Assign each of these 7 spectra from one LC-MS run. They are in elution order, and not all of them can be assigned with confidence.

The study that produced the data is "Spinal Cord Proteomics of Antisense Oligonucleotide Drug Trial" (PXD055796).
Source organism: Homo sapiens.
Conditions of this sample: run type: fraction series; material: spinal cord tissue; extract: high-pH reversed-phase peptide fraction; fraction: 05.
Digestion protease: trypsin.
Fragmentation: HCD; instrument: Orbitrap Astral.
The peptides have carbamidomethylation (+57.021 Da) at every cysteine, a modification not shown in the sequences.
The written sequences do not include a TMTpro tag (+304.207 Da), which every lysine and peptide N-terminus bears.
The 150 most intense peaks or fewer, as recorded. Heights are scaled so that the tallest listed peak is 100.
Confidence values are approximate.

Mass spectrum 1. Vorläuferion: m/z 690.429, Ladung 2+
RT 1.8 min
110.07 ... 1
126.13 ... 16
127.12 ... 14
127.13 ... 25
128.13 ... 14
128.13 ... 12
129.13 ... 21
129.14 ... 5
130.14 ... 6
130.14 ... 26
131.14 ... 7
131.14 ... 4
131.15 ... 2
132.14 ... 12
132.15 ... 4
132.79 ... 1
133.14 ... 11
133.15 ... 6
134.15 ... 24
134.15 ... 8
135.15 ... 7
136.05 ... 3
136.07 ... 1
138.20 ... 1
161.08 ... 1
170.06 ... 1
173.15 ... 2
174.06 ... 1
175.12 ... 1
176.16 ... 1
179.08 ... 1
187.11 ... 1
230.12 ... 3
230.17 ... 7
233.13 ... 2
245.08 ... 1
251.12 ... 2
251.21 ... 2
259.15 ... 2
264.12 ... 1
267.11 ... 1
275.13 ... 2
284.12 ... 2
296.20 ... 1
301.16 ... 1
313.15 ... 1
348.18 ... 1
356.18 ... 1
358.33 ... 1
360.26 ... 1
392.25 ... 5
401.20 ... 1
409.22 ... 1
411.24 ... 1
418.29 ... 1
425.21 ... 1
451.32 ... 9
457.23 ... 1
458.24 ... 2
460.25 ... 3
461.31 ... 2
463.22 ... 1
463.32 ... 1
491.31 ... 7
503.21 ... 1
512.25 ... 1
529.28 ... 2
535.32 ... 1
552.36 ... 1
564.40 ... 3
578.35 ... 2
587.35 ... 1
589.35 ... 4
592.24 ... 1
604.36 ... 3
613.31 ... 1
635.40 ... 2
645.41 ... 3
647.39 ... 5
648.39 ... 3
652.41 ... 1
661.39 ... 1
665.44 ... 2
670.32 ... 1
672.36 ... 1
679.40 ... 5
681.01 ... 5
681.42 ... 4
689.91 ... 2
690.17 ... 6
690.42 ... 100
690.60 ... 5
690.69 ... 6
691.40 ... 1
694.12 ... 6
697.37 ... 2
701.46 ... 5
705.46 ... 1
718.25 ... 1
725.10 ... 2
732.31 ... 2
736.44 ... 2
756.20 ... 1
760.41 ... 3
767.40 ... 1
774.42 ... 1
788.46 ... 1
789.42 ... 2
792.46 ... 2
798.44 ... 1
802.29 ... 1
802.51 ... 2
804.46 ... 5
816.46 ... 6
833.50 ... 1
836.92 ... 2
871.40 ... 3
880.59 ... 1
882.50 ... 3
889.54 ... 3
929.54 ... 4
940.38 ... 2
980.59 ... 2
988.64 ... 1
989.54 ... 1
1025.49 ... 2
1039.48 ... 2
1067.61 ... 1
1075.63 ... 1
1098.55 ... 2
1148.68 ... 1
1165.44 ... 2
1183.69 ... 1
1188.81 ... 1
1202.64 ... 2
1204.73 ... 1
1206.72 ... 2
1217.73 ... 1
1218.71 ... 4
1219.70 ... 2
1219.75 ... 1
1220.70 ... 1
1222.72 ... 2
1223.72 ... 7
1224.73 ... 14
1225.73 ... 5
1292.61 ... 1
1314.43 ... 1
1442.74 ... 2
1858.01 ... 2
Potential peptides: no reliable match

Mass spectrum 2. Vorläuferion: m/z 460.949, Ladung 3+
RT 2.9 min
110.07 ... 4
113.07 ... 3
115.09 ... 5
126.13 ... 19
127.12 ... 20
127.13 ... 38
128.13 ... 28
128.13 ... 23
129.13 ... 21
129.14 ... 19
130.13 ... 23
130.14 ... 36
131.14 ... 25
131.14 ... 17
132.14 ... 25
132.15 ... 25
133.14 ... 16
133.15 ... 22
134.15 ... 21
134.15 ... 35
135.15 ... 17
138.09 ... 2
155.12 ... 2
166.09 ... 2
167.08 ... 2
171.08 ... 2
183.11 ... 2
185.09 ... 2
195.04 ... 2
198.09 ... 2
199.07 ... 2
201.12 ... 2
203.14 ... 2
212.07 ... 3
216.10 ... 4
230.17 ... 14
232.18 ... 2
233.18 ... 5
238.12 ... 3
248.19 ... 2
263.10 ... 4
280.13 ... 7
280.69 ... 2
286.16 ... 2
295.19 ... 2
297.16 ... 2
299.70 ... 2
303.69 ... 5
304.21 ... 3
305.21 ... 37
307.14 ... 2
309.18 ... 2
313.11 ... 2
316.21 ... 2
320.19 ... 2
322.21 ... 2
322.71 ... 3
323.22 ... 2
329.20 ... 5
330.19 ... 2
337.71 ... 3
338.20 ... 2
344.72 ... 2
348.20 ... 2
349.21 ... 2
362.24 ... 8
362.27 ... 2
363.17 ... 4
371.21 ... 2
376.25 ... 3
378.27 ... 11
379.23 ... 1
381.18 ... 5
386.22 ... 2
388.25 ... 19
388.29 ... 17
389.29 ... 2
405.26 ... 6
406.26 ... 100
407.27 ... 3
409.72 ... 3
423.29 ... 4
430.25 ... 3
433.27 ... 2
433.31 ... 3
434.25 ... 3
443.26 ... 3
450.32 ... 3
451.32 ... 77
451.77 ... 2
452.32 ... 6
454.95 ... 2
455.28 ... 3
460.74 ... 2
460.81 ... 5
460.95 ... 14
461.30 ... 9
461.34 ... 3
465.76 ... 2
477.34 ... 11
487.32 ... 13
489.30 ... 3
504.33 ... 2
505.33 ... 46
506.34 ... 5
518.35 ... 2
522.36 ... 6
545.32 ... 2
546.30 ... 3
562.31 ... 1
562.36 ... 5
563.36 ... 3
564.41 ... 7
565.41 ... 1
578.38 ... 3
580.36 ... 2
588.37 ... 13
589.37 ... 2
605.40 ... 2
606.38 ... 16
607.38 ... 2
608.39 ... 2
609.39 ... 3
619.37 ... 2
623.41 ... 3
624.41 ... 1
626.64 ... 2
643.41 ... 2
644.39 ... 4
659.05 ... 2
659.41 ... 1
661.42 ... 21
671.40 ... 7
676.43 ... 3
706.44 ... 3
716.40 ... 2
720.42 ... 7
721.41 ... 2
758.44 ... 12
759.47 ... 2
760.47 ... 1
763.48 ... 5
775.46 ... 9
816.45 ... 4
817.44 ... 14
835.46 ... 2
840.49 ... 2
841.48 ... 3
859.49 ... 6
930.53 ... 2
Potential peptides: {"GASPELAK": 0.25}
Peak assignments: y1 (451.32), y2-NH3 (505.33), reporter ion (127.13), intact tag (305.21), reporter ion (130.14), reporter ion (134.15), reporter ion (128.13), reporter ion (131.14), reporter ion (132.14), reporter ion (132.15), reporter ion (128.13), reporter ion (130.13), reporter ion (133.15), reporter ion (134.15), reporter ion (129.13), reporter ion (127.12), reporter ion (126.13), reporter ion (129.14), reporter ion (135.15), reporter ion (131.14), reporter ion (133.14), prec 3+ (460.95), b1 (362.24), b6 (859.49), y1 M+1 (452.32), y2 (522.36), y2-NH3 M+1 (506.34), prec-NH3 3+ (455.28), b6-H2O (841.48), y1-H2O (433.31), prec-H2O 3+ (454.95), b2 (433.27)

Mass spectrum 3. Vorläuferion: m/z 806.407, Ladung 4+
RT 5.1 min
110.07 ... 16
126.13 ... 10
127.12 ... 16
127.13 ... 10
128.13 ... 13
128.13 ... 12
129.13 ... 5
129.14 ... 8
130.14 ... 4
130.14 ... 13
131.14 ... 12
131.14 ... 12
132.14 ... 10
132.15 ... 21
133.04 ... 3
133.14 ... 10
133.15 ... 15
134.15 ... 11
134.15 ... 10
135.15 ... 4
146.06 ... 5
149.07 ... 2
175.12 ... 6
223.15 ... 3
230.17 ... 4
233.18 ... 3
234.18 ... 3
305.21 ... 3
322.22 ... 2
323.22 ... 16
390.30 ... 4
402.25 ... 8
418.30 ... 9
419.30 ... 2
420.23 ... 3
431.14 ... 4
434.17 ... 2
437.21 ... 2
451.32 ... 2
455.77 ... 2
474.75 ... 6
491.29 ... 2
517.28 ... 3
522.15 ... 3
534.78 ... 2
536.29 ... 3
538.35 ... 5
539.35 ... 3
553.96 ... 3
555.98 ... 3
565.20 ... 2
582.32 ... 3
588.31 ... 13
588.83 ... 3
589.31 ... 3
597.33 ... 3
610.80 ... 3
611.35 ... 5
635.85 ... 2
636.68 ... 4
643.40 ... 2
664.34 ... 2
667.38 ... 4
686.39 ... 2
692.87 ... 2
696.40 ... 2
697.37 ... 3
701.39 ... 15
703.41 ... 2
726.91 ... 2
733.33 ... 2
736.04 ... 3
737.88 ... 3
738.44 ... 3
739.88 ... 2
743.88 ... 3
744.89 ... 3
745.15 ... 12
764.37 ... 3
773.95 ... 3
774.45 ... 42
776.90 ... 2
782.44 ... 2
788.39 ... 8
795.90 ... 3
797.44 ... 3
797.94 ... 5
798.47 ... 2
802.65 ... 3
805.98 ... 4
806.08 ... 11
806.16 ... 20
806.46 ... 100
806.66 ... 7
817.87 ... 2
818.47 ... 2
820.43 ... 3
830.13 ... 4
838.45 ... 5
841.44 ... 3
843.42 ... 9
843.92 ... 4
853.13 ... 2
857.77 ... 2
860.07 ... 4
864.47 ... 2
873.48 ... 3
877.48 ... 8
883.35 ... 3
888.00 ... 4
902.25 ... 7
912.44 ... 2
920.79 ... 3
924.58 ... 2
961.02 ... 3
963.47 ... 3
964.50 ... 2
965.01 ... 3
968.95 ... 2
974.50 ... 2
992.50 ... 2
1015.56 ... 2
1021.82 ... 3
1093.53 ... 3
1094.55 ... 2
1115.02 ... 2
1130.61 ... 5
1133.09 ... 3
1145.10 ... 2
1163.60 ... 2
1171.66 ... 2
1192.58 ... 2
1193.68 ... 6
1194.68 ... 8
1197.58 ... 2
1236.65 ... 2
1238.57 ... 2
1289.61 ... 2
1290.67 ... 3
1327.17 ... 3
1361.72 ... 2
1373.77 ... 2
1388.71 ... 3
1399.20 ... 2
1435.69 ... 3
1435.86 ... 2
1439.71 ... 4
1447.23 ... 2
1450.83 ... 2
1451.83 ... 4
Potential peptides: unassigned

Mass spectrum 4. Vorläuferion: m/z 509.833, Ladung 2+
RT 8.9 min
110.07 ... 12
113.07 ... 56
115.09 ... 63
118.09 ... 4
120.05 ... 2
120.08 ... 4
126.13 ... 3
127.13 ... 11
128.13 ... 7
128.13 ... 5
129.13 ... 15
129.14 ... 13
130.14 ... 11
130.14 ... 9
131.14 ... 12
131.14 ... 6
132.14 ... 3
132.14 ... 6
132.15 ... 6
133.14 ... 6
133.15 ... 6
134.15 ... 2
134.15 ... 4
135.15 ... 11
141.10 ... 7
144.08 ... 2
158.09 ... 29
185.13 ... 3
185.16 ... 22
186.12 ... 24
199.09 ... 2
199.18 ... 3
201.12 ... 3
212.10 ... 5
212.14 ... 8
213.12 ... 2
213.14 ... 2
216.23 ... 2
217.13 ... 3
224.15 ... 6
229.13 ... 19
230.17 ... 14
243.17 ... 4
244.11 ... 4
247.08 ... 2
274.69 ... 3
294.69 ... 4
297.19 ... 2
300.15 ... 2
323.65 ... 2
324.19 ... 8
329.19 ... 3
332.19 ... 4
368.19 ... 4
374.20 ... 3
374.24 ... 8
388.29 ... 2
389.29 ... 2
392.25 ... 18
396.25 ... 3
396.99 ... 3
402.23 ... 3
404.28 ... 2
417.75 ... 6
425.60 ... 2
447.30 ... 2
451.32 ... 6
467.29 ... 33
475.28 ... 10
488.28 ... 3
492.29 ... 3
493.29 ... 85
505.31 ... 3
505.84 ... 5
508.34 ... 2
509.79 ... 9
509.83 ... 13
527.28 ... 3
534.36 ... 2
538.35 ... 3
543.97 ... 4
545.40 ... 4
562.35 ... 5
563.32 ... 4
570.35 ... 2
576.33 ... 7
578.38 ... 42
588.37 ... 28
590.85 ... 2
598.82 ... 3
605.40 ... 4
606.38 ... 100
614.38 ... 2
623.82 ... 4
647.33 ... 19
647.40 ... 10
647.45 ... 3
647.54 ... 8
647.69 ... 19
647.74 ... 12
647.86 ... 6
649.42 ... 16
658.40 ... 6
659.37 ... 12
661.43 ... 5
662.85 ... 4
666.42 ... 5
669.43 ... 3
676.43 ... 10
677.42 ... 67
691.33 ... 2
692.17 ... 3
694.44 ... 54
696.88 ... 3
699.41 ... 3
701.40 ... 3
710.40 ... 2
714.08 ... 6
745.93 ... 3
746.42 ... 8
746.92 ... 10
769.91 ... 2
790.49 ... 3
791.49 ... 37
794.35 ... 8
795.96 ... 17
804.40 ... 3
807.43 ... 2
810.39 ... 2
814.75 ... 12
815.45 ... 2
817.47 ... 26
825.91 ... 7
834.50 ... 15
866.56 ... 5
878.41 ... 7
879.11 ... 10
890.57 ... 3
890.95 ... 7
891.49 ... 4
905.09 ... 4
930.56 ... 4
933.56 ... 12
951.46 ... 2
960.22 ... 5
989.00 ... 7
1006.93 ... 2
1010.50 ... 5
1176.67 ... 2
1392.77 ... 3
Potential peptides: unidentified

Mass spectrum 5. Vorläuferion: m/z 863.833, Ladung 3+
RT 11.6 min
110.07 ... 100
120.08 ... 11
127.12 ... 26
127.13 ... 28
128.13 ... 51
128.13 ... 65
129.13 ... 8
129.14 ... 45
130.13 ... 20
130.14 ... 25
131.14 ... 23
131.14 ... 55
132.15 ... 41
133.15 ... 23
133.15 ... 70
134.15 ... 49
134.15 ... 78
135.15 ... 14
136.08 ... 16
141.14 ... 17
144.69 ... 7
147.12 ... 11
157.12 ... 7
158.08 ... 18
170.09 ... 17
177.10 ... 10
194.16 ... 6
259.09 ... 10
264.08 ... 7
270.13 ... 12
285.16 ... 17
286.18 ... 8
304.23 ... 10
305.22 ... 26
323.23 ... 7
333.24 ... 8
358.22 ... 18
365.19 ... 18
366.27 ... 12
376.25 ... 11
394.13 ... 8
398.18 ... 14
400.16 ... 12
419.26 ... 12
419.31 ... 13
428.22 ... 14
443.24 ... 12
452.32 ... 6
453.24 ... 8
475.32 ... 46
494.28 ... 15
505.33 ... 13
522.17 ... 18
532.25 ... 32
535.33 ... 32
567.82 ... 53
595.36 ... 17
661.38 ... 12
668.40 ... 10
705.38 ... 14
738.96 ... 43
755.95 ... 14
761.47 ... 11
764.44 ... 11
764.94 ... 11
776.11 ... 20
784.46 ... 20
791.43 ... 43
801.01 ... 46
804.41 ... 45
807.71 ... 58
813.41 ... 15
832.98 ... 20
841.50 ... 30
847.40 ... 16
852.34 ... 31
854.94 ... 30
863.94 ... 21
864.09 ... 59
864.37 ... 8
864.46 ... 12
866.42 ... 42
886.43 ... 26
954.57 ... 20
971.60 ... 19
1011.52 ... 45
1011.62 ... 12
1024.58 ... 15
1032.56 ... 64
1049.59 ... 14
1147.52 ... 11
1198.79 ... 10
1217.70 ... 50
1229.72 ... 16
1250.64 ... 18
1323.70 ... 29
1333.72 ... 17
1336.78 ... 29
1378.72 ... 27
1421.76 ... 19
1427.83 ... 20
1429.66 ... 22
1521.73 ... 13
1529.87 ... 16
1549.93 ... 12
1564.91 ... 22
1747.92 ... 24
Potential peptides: not identified

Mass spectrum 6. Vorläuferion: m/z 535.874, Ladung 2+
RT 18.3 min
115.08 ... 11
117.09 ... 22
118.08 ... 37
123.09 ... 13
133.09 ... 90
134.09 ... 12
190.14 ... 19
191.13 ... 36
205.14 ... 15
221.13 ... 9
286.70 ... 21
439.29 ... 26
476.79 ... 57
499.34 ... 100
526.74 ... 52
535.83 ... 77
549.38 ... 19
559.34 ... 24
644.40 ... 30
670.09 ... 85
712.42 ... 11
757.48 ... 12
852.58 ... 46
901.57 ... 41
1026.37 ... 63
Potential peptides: no reliable match

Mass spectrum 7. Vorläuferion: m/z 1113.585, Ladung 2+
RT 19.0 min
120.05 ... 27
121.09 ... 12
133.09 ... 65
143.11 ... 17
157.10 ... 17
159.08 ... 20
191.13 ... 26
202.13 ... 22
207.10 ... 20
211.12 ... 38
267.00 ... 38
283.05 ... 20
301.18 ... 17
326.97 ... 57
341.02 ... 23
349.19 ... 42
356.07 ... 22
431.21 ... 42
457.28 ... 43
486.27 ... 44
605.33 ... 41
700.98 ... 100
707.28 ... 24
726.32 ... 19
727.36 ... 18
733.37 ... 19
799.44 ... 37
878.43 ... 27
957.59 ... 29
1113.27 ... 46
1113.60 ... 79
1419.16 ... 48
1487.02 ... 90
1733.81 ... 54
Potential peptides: unknown